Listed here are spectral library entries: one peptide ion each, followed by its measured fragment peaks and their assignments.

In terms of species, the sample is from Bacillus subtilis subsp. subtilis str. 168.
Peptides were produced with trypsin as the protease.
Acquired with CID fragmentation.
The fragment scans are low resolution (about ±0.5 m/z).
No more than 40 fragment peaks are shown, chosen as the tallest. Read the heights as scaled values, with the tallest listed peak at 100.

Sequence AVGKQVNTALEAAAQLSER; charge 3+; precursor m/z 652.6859
m/z 304.1 (I 24) [y2]
m/z 357.5 (I 22)
m/z 373.2 (I 17) [y3-H2O]
m/z 391.2 (I 46) [y3]
m/z 486.3 (I 12) [y4-H2O]
m/z 487.5 (I 11)
m/z 504.4 (I 36) [y4]
m/z 521.5 (I 18)
m/z 530.6 (I 19)
m/z 544.5 (I 11) [y10++]
m/z 553.4 (I 11)
m/z 556.2 (I 23) [b11++]
m/z 557.2 (I 12)
m/z 578.1 (I 16)
m/z 583.2 (I 18)
m/z 592.0 (I 52) [b12++]
m/z 618.8 (I 40)
m/z 627.5 (I 55) [b13++]
m/z 632.5 (I 39) [y5]
m/z 633.6 (I 12) [y5 M+1]
m/z 634.5 (I 20)
m/z 640.9 (I 27)
m/z 643.7 (I 22)
m/z 686.4 (I 12) [y6-NH3]
m/z 703.5 (I 50) [y6]
m/z 704.5 (I 16) [y6 M+1]
m/z 727.1 (I 41) [b15++]
m/z 774.6 (I 57) [y7]
m/z 775.4 (I 14) [y7 M+1]
m/z 783.7 (I 100) [b16++]
m/z 817.9 (I 18)
m/z 818.6 (I 44)
m/z 827.2 (I 89) [b17++]
m/z 840.4 (I 13)
m/z 845.5 (I 17) [y8]
m/z 869.5 (I 13) [b9]
m/z 882.8 (I 15) [b18-H2O++]
m/z 891.5 (I 16) [b18++]
m/z 931.7 (I 17)
m/z 1059.8 (I 11)
Match confidence: 99%

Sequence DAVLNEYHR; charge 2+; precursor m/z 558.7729
m/z 187.0 (I 16) [b2]
m/z 241.2 (I 10)
m/z 286.2 (I 35) [b3]
m/z 312.2 (I 15) [y2]
m/z 412.4 (I 9)
m/z 416.3 (I 51) [y6++]
m/z 440.4 (I 9)
m/z 441.4 (I 42)
m/z 451.6 (I 10)
m/z 459.3 (I 9)
m/z 465.9 (I 66) [y7++]
m/z 472.5 (I 10)
m/z 473.4 (I 12)
m/z 475.3 (I 29) [y3]
m/z 476.3 (I 11) [y3 M+1]
m/z 484.4 (I 12)
m/z 492.5 (I 31)
m/z 493.4 (I 15)
m/z 501.5 (I 51) [y8++]
m/z 506.7 (I 15)
m/z 540.1 (I 23)
m/z 541.3 (I 29)
m/z 549.1 (I 100)
m/z 550.1 (I 97)
m/z 550.8 (I 20)
m/z 604.3 (I 33) [y4]
m/z 605.4 (I 11) [y4 M+1]
m/z 657.5 (I 29)
m/z 667.8 (I 9)
m/z 706.2 (I 10)
m/z 718.4 (I 100) [y5]
m/z 719.4 (I 32) [y5 M+1]
m/z 729.9 (I 19)
m/z 739.1 (I 94)
m/z 740.1 (I 24)
m/z 814.5 (I 10)
m/z 831.5 (I 97) [y6]
m/z 832.5 (I 40) [y6 M+1]
m/z 930.4 (I 10) [y7]
m/z 942.5 (I 14) [b8]
Match confidence: 99%

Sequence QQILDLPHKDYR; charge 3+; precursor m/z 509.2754
m/z 240.1 (I 6) [b2-NH3]
m/z 325.1 (I 4)
m/z 338.2 (I 58) [y2]
m/z 339.1 (I 6)
m/z 353.0 (I 18)
m/z 359.6 (I 6)
m/z 408.2 (I 9) [y6++]
m/z 408.9 (I 4)
m/z 424.0 (I 10) [y10+++]
m/z 438.2 (I 4)
m/z 442.5 (I 4)
m/z 464.8 (I 100) [y7++]
m/z 466.1 (I 8)
m/z 467.1 (I 3)
m/z 487.1 (I 3)
m/z 490.4 (I 5)
m/z 491.4 (I 6)
m/z 497.7 (I 17)
m/z 498.5 (I 4)
m/z 499.5 (I 28)
m/z 500.5 (I 13)
m/z 522.3 (I 50) [y8++]
m/z 576.9 (I 6)
m/z 579.0 (I 52) [y9++]
m/z 580.3 (I 29) [b5-H2O]
m/z 581.4 (I 14)
m/z 586.0 (I 99) [b10-H2O++]
m/z 586.8 (I 5)
m/z 591.3 (I 7)
m/z 592.4 (I 3)
m/z 594.8 (I 13) [b10++]
m/z 595.4 (I 7)
m/z 598.4 (I 4) [b5]
m/z 635.5 (I 33) [y10++]
m/z 639.6 (I 3)
m/z 640.7 (I 3)
m/z 656.6 (I 3)
m/z 755.4 (I 3)
m/z 756.4 (I 3)
m/z 819.6 (I 3)
Match confidence: 99%